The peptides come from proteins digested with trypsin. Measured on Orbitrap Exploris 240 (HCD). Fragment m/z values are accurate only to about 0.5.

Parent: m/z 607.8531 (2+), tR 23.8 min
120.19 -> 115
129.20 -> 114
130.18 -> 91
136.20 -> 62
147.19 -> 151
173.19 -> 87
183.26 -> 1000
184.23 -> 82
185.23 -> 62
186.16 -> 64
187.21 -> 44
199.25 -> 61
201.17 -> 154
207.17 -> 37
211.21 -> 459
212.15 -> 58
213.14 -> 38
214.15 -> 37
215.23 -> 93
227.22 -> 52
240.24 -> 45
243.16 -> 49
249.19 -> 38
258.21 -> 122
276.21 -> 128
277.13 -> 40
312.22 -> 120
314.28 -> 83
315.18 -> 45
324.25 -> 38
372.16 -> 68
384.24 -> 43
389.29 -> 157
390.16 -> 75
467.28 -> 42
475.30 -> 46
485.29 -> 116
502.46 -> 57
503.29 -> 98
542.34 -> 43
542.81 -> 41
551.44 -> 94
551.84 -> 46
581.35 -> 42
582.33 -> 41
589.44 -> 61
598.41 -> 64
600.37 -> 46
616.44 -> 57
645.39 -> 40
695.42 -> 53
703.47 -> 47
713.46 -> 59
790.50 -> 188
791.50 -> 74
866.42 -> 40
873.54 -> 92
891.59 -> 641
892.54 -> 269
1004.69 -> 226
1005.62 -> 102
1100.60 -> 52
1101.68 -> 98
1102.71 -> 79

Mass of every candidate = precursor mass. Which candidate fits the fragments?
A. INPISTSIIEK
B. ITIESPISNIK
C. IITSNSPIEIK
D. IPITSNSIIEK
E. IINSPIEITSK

Option: D; peptide: IPITSNSIIEK. Ion matches (b and y): 8 for A, 4 for B, 8 for C, 14 for D and 4 for E.

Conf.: secure, 99%
Peak identities:
183.26: a(2)
891.59: y(8)
211.21: b(2)
892.54: y(8) isotope
1004.69: y(9)
790.50: y(7)
389.29: y(3)
147.19: y(1)
276.21: y(2)
258.21: y(2)-18
485.29: y(4)-17
129.20: y(1)-18
1005.62: y(9) isotope
1101.68: y(10)
551.44: y(10)(2+)
873.54: y(8)-18
1102.71: y(10) isotope
791.50: y(7) isotope
598.41: a(6)
589.44: y(5)
713.46: b(7)
502.46: y(4)
695.42: b(7)-18
703.47: y(6)
324.25: b(3)